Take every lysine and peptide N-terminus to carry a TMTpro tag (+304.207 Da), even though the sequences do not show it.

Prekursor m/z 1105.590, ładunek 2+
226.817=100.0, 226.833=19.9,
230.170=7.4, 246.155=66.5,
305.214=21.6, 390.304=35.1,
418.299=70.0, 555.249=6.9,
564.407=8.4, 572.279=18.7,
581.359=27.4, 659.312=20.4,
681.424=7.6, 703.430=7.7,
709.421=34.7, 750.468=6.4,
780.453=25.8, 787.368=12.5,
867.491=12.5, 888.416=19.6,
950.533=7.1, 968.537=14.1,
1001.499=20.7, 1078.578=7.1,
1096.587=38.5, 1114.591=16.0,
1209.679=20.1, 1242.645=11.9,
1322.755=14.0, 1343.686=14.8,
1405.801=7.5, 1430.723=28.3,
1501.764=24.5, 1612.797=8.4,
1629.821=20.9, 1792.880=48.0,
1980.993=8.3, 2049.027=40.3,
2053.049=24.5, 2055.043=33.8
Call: IYQASTQILTQSPNDAR
Reliability: very high
Mods: only the fixed ones
Theoretical neutral mass: 2209.1664 Da
Share of listed intensity explained: 73%
Backbone bonds with an ion: 13 of 16
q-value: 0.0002
Residues the ladder does not order: P13-D15, A16-R17
Assignments:
246.155	y2
572.279	y5
659.312	y6
787.368	y7
888.416	y8
1001.499	y9
1114.591	y10
1242.645	y11
1343.686	y12
1430.723	y13
1501.764	y14
1629.821	y15
1792.880	y16
418.299	b1
581.359	b2
709.421	b3
780.453	b4
867.491	b5
968.537	b6
1096.587	b7
1209.679	b8
1322.755	b9
555.249	y5-NH3
1612.797	y15-NH3
950.533	b6-H2O
1078.578	b7-H2O
1405.801	b10-H2O
390.304	a1
681.424	a3
305.214	cleaved tag

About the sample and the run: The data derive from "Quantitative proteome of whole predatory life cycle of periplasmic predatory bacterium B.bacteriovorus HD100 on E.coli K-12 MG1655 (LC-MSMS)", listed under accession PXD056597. Sample origin: Bdellovibrio bacteriovorus HD100. Proteins were proteolysed with trypsin. Acquisition instrument: Orbitrap Fusion Lumos.